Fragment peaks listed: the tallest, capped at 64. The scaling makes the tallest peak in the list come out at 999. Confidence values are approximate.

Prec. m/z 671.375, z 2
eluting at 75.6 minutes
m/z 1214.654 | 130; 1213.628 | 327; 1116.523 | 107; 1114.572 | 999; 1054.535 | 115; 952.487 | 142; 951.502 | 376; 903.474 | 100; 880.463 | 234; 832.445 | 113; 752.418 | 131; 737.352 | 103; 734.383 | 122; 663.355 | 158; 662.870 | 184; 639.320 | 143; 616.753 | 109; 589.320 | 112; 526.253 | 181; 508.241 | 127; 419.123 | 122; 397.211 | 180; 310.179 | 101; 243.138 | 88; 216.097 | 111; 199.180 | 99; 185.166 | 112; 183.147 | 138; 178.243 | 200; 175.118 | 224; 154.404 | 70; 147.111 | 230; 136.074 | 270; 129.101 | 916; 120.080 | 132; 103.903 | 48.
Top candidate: KVYAQLLESYK
How sure: 0.99
Modifications: none; Elemental formula: C63H100N14O18; Cleavages seen: 10 of 10; Neutral mass: 1340.735 Da
Identified fragments:
- 129.101: y1-H2O
- 136.074: immonium Y
- 147.111: y1
- 310.179: y2
- 397.211: y3
- 508.241: y4-H2O
- 526.253: y4
- 589.320: b10-H2O²⁺
- 639.320: y5
- 662.870: precursor-NH3²⁺
- 752.418: y6
- 880.463: y7
- 951.502: y8
- 1114.572: y9
- 1213.628: y10

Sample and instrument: Sample details: organism: Saccharomyces cerevisiae. The protease used was trypsin. The technique used to fragment the peptides was HCD.